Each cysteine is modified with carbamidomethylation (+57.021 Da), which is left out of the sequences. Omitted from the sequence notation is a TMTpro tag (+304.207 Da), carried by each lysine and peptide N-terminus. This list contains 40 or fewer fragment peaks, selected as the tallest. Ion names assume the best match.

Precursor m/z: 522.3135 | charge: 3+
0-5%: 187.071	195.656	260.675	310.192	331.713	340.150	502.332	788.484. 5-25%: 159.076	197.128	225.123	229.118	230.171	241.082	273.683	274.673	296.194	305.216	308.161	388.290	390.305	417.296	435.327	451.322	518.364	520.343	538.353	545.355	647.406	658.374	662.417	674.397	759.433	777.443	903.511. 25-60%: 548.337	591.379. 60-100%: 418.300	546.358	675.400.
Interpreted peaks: 451.322 -> y1, 520.343 -> y2, 260.675 -> y2^2+, 591.379 -> y3, 296.194 -> y3^2+, 662.417 -> y4, 331.713 -> y4^2+, 777.443 -> y5, 418.300 -> b1, 546.358 -> b2, 675.400 -> b3, 788.484 -> b4, 903.511 -> b5, 502.332 -> y2-H2O, 759.433 -> y5-H2O, 658.374 -> b3-NH3, 390.305 -> a1, 518.364 -> a2, 647.406 -> a3, 159.076 -> internal-DA-CO, 187.071 -> internal-DA, 229.118 -> internal-LD, 305.216 -> whole tag
Assignment: LQELDAAS(-18.01)K
Confidence in the match: favoured

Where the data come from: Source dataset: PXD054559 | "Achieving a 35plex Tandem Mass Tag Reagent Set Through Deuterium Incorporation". Organism of origin: Homo sapiens. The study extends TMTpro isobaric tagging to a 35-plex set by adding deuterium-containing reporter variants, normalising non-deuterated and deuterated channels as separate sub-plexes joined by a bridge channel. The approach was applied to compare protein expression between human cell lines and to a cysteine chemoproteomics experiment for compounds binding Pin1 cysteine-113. Sample details: material: cells. The sample was digested using trypsin. Fragmentation was done with HCD.